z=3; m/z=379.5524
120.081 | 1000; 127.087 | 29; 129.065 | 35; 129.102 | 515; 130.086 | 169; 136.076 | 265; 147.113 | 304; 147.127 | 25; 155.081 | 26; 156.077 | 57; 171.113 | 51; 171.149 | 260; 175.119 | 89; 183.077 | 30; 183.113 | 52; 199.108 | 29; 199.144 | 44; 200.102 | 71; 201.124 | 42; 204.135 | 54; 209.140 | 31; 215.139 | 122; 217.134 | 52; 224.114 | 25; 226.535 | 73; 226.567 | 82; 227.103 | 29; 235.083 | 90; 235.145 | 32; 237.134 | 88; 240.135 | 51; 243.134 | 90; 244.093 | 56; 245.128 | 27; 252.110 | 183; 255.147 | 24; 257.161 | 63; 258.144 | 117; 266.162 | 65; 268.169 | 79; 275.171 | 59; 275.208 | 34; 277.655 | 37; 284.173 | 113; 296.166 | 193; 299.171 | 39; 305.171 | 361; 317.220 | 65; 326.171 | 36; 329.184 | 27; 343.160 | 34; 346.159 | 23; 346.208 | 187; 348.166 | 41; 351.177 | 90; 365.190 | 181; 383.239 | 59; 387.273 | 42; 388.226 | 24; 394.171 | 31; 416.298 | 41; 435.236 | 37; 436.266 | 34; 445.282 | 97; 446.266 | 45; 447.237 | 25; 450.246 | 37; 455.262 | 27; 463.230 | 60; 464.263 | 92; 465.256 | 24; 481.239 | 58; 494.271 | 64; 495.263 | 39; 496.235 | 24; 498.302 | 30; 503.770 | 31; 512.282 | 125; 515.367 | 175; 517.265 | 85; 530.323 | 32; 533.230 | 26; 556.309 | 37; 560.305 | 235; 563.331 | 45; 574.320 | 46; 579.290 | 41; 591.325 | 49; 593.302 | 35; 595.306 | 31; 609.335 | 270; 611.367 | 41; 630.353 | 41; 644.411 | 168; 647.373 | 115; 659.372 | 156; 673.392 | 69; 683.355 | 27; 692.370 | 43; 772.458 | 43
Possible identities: {"INHVVEVAQK": "confident, 99%"}
Formula: C50H85N15O15
Cleavages seen: 9 of 9
Protein: Methyl-accepting chemotaxis protein (Ferpe_0367, H9UAG4)
Location: 309-318
Organism: Fervidobacterium pennivorans
Residues the ladder does not order: none
Ions assigned:
y1-H2O: 129.102
y1-NH3: 130.086
y1: 147.113
y2-H2O: 257.161
y2-NH3: 258.144
y2: 275.171
y3-NH3: 329.184
y3: 346.208
b3-NH3: 348.166
b3: 365.190
a4: 436.266
y4: 445.282
b4-NH3: 447.237
y8^2: 455.262
b4: 464.263
y9-NH3^2: 503.770
y9^2: 512.282
y5-H2O: 556.309
b5: 563.331
y5: 574.320
y6: 673.392
b6: 692.370
y7: 772.458

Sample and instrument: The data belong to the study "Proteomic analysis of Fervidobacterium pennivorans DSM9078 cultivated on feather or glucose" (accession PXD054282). This one is from Fervidobacterium pennivorans DSM 9078. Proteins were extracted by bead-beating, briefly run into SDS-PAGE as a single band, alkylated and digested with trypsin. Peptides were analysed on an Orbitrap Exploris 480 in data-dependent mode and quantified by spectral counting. The protease used was trypsin. Acquisition was done on Orbitrap Exploris 480.